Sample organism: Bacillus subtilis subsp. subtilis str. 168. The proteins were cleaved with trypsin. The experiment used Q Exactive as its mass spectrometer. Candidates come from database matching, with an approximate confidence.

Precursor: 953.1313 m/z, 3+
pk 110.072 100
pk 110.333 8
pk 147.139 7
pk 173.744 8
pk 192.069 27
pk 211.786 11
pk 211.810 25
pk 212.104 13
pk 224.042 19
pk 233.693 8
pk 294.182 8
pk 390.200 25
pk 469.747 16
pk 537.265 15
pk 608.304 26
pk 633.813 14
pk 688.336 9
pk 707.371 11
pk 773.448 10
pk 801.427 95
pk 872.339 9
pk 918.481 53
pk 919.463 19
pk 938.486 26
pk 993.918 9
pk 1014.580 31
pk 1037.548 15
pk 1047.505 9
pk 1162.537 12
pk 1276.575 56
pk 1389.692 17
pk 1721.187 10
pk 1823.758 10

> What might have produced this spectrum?
RIETGMIHVNDTTINDEPNVAFGGEK [99%]

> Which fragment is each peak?
390.20	y4
537.27	y5
608.30	y6
707.37	y7
1047.51	y10
1162.54	y11
1276.58	y12
688.34	b6
801.43	b7
938.49	b8
469.75	b8++
1037.55	b9
633.81	b11++
212.10	internal PN
110.07	imm H